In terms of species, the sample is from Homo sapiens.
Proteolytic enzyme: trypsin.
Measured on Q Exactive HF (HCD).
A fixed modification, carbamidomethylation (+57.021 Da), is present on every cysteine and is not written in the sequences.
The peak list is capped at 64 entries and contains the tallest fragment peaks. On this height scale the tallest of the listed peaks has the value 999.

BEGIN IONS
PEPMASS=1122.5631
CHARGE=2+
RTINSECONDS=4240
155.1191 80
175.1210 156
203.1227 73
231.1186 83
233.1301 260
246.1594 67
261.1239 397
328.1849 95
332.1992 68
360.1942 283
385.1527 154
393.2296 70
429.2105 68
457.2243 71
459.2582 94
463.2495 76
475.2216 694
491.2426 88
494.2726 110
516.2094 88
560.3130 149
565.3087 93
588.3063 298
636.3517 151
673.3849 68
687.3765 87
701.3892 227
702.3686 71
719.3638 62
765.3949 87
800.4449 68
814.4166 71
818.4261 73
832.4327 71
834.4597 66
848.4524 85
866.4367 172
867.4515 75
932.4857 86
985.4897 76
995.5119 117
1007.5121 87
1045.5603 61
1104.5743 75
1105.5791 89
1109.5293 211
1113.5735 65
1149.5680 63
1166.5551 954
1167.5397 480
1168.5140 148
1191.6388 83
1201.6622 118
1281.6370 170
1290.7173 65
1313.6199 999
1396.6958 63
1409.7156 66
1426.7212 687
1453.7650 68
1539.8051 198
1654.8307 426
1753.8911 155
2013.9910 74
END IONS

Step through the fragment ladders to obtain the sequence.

In neutral form, the 2+ precursor at m/z 1122.5631 has a mass of 2243.112 Da.

y-ion ladder, read starting at the C-terminus, from H2O plus a proton (19.018):
y1 175.1210: +156.1032 = R
y2 246.1594: +71.0384 = A
y3 393.2296: +147.0702 = F
y4 494.2726: +101.0430 = T
y5 565.3087: +71.0361 = A
y6 636.3517: +71.0430 = A
y7 765.3949: +129.0432 = E
y8 866.4367: +101.0418 = T
y10 1109.5293: +243.0926 = a mass that would fit D + Q, or E + N, or G + W
y11 1166.5551: +57.0258 = G
y12 1313.6199: +147.0648 = F
y13 1426.7212: +113.1013 = L/I
y14 1539.8051: +113.0839 = L/I
y15 1654.8307: +115.0256 = D
y16 1753.8911: +99.0604 = V
y18 2013.9910: +260.0999 = a mass that would fit E + M, or L/I + M(+15.99), or P + Y
Step from the last y ion to MH+: 230.13 = a mass that would fit M + V

With a proton (1.007) as the starting point, the b ladder from the N-terminus reads:
b2 231.1186: +230.1113 = a mass that would fit M + V
b4 491.2426: +260.1240 = a mass that would fit L/I + M(+15.99), or P + Y
b? 818.4261: +327.1835 = a gap, not read here

From these steps alone: <gap 230.1113><gap 260.1240>VDLLFG<gap 243.0926>TEAATFAR. Each L may be isoleucine.

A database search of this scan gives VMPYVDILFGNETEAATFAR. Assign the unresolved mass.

Gap 230.1113 -> VM (230.109)
Gap 260.1240 -> PY (260.116)
Gap 243.0926 -> NE (243.086)
The whole peptide comes to 2243.093 Da, against 2243.112 measured.

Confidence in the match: 99%
Ion assignments:
y12	1313.6199
y11	1166.5551
internal PYVD	475.2216
y13	1426.7212
y15	1654.8307
internal PY	261.1239
internal PYVDI	588.3063
internal PYV	360.1942
internal PY-CO	233.1301
internal PYVDIL	701.3892
y10	1109.5293
y14	1539.8051
y8	866.4367
y1	175.1210
y16	1753.8911
y6	636.3517
y4	494.2726
y5	565.3087
b4	491.2426
y18^2	1007.5121
y7	765.3949
b2	231.1186
y18	2013.9910
b7	818.4261
a2	203.1227
y3	393.2296
y2	246.1594
precursor-H2O^2	1113.5735